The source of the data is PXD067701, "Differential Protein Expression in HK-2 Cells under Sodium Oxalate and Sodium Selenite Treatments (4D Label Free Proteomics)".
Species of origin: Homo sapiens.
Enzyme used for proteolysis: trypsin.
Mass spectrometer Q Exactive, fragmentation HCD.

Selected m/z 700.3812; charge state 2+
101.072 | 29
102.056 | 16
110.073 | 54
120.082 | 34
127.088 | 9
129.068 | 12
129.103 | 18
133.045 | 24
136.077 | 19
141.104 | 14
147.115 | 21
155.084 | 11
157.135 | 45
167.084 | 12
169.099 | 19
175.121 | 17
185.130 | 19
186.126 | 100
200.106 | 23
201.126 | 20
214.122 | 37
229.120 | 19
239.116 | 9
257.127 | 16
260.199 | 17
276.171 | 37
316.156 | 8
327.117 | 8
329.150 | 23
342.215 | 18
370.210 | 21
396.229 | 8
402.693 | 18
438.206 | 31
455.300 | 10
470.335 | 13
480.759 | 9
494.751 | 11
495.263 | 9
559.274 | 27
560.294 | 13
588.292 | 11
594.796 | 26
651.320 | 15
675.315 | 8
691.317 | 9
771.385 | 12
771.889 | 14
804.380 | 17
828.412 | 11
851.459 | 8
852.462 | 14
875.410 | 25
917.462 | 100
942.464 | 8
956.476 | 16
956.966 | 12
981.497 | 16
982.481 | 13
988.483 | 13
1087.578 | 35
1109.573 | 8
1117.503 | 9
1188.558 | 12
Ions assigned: y1 +R = 175.121 | y7 = 917.462 | y9 +GI = 1087.578 | b2 +GA = 129.068 | b3 +A = 200.106 | b5 +IG = 370.210 | a2 = 101.072 | a5 = 342.215 | immonium F = 120.082 | immonium Y = 136.077
Call: GAAIGIPYFTAYR (confidence 99%)
Modified residues: none
Calculated monoisotopic mass: 1398.7296 Da
Precursor mass error: +13.0 ppm
Bonds covered: 6 of 12
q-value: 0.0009
From protein: Quinone oxidoreductase (CRYZ, Q08257)
Protein's organism: Homo sapiens
Observed mass: 1398.748 Da
Order not shown by the fragments: G1-A2, P7-Y12